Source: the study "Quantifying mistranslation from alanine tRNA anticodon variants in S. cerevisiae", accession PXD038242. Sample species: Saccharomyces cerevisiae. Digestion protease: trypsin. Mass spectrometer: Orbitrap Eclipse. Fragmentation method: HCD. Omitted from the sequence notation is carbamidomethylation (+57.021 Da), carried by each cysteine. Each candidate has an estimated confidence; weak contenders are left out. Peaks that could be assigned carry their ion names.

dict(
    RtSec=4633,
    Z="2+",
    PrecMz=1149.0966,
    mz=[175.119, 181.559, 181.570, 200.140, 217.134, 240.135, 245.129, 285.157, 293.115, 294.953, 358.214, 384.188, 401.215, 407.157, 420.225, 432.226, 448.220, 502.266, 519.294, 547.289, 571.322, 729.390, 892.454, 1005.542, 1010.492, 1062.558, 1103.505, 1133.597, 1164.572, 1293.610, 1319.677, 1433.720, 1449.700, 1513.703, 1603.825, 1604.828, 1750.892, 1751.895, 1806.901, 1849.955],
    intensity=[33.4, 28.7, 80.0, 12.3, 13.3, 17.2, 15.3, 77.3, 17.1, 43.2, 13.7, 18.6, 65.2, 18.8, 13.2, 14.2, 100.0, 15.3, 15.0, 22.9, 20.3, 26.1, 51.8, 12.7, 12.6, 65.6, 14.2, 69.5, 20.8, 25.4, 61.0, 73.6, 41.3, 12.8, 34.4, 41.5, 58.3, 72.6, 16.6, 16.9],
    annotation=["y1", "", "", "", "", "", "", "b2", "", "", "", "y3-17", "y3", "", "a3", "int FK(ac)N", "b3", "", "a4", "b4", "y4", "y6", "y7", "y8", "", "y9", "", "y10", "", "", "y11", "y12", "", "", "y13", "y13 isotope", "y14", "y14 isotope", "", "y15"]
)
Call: K(ac)NYVFK(ac)NWAGIYSAK(ac)PER (90%)
Share of listed intensity explained: 70%; Cleavages seen: 14 of 17; From protein: D-arabinono-1,4-lactone oxidase (ALO1, P54783); Neutral mass: 2296.179 Da; Order not shown by the fragments: K1-N2, S13-A14, P16-E17